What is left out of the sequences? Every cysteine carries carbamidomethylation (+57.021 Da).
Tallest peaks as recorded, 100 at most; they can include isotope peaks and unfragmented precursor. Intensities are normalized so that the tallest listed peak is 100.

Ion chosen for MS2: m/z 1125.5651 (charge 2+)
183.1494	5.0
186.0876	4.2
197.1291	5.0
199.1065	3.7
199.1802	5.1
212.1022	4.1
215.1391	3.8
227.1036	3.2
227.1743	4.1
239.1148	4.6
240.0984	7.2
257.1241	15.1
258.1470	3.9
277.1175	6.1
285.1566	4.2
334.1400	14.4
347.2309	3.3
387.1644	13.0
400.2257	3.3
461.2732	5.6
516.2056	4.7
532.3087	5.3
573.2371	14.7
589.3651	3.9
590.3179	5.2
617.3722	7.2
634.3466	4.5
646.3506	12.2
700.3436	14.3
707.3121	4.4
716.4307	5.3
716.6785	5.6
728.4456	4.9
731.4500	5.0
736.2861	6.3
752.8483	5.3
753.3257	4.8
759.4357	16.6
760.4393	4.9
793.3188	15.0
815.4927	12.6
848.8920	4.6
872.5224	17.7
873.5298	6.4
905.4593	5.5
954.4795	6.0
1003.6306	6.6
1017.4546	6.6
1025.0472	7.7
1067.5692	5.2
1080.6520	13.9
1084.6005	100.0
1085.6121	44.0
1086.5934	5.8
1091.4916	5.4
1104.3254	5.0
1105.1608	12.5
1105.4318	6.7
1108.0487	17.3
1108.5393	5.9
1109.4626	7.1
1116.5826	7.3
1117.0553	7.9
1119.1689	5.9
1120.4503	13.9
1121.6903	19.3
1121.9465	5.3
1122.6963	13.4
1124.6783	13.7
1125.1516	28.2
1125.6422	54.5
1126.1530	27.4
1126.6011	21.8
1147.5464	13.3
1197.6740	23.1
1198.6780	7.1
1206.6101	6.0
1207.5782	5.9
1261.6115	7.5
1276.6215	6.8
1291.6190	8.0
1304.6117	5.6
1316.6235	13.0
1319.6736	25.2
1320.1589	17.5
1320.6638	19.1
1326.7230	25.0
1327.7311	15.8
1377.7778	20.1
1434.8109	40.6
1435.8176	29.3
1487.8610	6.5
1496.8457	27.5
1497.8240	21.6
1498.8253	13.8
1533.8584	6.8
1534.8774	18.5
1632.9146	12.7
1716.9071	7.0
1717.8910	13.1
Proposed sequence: QQFEGYGLEIPDILNASNLK isolated at M+1
Confidence: very likely
Mods: none
Intensity explained: 36%
Source protein: Translation machinery-associated protein 16 (TMA16, Q96EY4)
Protein positions: 122-141
Taxon: Homo sapiens
Measured neutral mass: 2249.116 Da (M+1 peak)
Peak identities: y(4) 461.2732, y(5) 532.3087, y(6) 646.3506, y(7) 759.4357, y(8) 872.5224, y(10) 1084.6005, y(11) 1197.6740, y(12) 1326.7230, y(14) 1496.8457, y(16) 1716.9071, b(2) 257.1241, b(6) 753.3257, y(10)-NH3 1067.5692, b(2)-H2O 239.1148, b(2)-NH3 240.0984, b(3)-NH3 387.1644, b(4)-NH3 516.2056, b(5)-NH3 573.2371, b(6)-NH3 736.2861, b(7)-NH3 793.3188, b(10)-H2O 1147.5464, int FEG 334.1400, y(7) isotope 760.4393, y(8) isotope 873.5298, y(10) isotope 1085.6121, y(11) isotope 1198.6780, y(12) isotope 1327.7311

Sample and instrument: The sample was taken from Homo sapiens. The sample: material: cell lysate tryptic digest; method: 1D RP UHPLC-MS/MS, 480 min gradient. Protein cleavage by trypsin. Frag. method: HCD.